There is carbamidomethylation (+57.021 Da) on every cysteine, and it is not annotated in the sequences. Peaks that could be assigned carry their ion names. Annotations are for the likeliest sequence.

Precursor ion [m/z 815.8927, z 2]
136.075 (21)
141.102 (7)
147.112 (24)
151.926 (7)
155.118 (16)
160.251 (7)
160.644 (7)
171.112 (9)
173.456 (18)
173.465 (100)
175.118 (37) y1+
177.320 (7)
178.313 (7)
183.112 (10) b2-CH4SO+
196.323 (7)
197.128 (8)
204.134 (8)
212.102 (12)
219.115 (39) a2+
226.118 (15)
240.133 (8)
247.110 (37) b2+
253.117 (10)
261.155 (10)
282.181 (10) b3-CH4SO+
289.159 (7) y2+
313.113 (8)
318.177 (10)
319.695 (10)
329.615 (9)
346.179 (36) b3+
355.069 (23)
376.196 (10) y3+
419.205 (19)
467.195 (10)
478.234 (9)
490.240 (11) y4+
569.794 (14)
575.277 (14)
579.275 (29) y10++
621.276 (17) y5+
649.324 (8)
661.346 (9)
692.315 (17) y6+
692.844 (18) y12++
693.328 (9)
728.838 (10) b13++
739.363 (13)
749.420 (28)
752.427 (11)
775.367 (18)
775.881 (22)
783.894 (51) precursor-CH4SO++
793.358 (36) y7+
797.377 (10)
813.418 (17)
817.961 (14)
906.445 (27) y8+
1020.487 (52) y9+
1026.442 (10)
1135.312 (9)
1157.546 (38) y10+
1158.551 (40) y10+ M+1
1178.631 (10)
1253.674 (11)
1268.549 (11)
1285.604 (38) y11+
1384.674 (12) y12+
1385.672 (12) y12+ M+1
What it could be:
1) M[Oxidation]VVQHNLTAMNSNR (0.99)
PTMs: oxidation on M1 | Formula: C65H111N23O22S2 | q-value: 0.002 | Order taken from the database: M1-V2

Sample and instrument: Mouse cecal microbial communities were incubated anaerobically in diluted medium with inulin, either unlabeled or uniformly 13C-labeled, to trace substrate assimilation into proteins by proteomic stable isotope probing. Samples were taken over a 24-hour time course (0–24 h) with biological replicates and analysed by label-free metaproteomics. The peptides come from proteins digested with trypsin. Peptides were fragmented with HCD and the spectra were recorded on Orbitrap Fusion.